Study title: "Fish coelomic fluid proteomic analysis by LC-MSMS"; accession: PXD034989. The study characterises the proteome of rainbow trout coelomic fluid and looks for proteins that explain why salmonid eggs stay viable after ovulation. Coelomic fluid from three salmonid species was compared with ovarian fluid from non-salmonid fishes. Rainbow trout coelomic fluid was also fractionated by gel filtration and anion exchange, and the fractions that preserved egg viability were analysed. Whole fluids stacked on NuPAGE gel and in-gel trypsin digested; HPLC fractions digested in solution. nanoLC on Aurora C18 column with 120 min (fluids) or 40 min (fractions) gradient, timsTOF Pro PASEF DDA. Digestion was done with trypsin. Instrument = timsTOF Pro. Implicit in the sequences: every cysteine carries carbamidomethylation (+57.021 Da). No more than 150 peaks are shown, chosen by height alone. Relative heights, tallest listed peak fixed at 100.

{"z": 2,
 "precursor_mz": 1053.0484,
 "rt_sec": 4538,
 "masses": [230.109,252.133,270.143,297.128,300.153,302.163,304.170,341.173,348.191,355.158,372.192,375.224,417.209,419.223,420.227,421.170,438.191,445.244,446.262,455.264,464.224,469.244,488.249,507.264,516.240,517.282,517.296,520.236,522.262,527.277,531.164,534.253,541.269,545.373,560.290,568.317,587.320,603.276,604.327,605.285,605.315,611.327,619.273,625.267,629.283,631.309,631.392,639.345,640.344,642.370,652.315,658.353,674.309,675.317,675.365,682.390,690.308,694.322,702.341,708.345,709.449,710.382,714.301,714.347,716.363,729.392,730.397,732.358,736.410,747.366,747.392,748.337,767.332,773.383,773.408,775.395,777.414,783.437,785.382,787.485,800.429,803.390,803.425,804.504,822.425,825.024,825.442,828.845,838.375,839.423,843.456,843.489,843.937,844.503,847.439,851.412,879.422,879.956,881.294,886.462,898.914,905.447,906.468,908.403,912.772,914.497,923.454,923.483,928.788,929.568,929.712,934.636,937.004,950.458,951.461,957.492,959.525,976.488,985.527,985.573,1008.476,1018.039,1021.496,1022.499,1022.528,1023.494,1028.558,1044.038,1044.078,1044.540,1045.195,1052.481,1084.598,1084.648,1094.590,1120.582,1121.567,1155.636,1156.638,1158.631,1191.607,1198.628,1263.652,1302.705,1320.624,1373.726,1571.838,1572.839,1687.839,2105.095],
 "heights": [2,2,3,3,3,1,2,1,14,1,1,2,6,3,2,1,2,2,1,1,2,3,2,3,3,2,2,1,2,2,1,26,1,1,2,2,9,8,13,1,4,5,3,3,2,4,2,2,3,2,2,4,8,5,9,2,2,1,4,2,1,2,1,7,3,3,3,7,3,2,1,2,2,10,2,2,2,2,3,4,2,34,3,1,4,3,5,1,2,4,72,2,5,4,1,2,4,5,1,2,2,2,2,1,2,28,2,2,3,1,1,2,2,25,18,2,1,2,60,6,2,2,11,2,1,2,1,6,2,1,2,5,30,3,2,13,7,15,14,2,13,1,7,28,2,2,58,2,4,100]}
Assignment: AYLADPTAFAVAAPAASAAVEK
Assignment confidence: very high, 99%
Molecular formula: C96H149N23O30
Calculated mass: 2104.0841 Da
Precursor error: -0.9 ppm
Cleavages seen: 16 of 21
Measured neutral mass: 2104.082 Da
Residues the ladder does not order: A1-L3, P14-A15, V20-K22
Peak assignments: int. PTA-H2O = 252.133, int. PTA = 270.143, int. LAD = 300.153, b3 = 348.191, y3 = 375.224, b4 = 419.223, y4 = 446.262, int. PTAFA = 488.249, b5-H2O = 516.240, y5 = 517.296, b5 = 534.253, int. PTAFAV = 587.320, y6 = 604.327, b6 = 631.309, y7 = 675.365, b7-H2O = 714.347, y16-NH3 2+ = 729.392, b7 = 732.358, a8 = 775.395, y17-H2O 2+ = 777.414, b8-H2O = 785.382, b8 = 803.390, y9-H2O = 825.442, y9 = 843.456, y18 2+ = 843.937, y10 = 914.497, b9 = 950.458, b9 M+1 = 951.461, y11 = 985.527, b10 = 1021.496, b10 M+1 = 1022.499, b10 M+2 = 1023.494, precursor-H2O 2+ = 1044.038, precursor-H2O 2+ M+1 = 1044.540, y12 = 1084.598, y13 = 1155.636, y13 M+1 = 1156.638, b12 = 1191.607, y14 = 1302.705, y15 = 1373.726, y17 = 1571.838, y17 M+1 = 1572.839, precursor = 2105.095